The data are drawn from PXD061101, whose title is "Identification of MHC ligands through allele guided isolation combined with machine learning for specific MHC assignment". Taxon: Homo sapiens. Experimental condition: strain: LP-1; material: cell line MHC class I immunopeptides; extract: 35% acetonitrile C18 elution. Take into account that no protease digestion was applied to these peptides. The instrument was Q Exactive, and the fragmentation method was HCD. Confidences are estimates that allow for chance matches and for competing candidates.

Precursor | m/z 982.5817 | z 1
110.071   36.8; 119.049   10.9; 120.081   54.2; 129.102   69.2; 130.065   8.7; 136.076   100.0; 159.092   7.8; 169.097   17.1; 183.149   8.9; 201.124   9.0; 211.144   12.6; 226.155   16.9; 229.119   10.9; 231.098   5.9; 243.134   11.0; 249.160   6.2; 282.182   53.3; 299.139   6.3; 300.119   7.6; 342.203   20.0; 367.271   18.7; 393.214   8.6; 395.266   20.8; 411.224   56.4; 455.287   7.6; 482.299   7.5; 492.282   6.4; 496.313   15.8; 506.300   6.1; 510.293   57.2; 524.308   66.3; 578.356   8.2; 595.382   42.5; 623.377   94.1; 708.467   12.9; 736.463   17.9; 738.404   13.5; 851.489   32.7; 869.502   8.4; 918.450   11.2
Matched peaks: 869.502 y8, 211.144 b2, 282.182 b3, 395.266 b4, 524.308 b5, 623.377 b6, 736.463 b7, 851.489 b8, 229.119 y2-18, 342.203 y3-18, 506.300 b5-18, 183.149 a2, 367.271 a4, 496.313 a5, 595.382 a6, 708.467 a7, 411.224 internal PALE, 455.287 internal LEVL, 510.293 internal PALEV
Peptide: LPALEVLDL
Estimated confidence: 0.99
Monoisotopic mass: 981.5746 Da | Error: -0.2 ppm | Cleavages seen: 8 of 8 | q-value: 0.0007 | Protein: Ras suppressor protein 1 (RSU1, Q15404) | Location: 108-116 | Taxon: Homo sapiens